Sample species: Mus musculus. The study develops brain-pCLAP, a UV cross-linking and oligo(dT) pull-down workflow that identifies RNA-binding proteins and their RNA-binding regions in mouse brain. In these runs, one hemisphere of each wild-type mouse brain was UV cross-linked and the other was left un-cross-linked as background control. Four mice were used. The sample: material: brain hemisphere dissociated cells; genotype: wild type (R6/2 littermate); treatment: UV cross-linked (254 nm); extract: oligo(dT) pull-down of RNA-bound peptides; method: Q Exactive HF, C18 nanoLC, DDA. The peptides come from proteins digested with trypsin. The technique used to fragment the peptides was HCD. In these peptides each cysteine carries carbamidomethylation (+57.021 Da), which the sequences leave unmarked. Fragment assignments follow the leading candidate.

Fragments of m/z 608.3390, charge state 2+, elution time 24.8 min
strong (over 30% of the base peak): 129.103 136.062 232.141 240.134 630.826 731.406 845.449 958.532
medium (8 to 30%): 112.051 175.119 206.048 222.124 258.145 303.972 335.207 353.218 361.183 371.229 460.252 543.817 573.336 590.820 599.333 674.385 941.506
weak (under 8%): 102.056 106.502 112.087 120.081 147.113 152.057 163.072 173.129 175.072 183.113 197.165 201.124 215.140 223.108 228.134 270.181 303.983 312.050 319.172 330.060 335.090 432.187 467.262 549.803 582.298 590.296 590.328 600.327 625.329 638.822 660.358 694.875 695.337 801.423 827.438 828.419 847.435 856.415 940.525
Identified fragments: a1 102.056 | immonium R-NH3 112.087 | y1 175.119 | internal TI 215.140 | internal LN 228.134 | y2 232.141 | b2-H2O 240.134 | b2 258.145 | b3-H2O 353.218 | y3 361.183 | b3 371.229 | y4 460.252 | b4-H2O 467.262 | y10(2+) 543.817 | y5 573.336 | p-H2O(2+) 599.333 | b6-H2O 625.329 | y6 674.385 | y7 731.406 | y8-H2O 827.438 | y8-NH3 828.419 | y8 845.449 | y9-H2O 940.525 | y9-NH3 941.506 | y9 958.532
Peptide call: EKLNGTIVEGR
Certainty: 0.99
PTMs: none; Precursor error: +1.3 ppm; Matched intensity: 61%; Cleavages seen: 10 of 10; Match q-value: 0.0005; Protein match: RNA binding protein fox-1 homolog 3 (Rbfox3, Q8BIF2); Residues whose order the peaks leave open: none